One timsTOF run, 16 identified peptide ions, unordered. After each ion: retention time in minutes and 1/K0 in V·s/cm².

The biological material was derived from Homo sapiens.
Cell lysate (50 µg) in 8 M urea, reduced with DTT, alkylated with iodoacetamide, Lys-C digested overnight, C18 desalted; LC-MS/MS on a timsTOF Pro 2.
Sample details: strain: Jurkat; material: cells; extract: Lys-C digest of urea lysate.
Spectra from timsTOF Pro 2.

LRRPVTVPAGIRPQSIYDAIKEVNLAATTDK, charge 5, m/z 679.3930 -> 1/K0 1.005, RT 39.5 min
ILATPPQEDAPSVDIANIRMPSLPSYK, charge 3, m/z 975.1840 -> 1/K0 1.117, RT 41.8 min
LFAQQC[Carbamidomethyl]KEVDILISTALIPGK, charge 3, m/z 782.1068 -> 1/K0 1.029, RT 45.9 min
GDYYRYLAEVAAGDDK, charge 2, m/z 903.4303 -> 1/K0 1.127, RT 35.3 min
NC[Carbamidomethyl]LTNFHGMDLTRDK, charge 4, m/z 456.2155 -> 1/K0 0.739, RT 28.0 min
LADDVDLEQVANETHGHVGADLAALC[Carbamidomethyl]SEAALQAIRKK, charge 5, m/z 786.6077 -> 1/K0 1.075, RT 39.7 min
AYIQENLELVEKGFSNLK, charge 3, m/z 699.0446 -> 1/K0 0.982, RT 41.9 min
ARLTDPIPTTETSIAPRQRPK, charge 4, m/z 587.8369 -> 1/K0 0.896, RT 24.6 min
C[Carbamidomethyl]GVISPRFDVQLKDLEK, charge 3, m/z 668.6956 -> 1/K0 0.909, RT 34.1 min
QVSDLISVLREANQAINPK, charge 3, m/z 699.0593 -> 1/K0 1.006, RT 44.0 min
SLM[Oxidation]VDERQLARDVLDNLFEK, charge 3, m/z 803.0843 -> 1/K0 0.959, RT 46.4 min
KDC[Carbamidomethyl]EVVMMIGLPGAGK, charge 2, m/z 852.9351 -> 1/K0 1.078, RT 36.2 min
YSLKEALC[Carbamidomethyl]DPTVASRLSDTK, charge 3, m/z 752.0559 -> 1/K0 1.010, RT 31.8 min
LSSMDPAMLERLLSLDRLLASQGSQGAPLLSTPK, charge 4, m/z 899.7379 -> 1/K0 1.110, RT 50.7 min
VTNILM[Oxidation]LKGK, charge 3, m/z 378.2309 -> 1/K0 0.722, RT 26.2 min
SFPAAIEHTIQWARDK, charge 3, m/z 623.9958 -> 1/K0 0.895, RT 35.8 min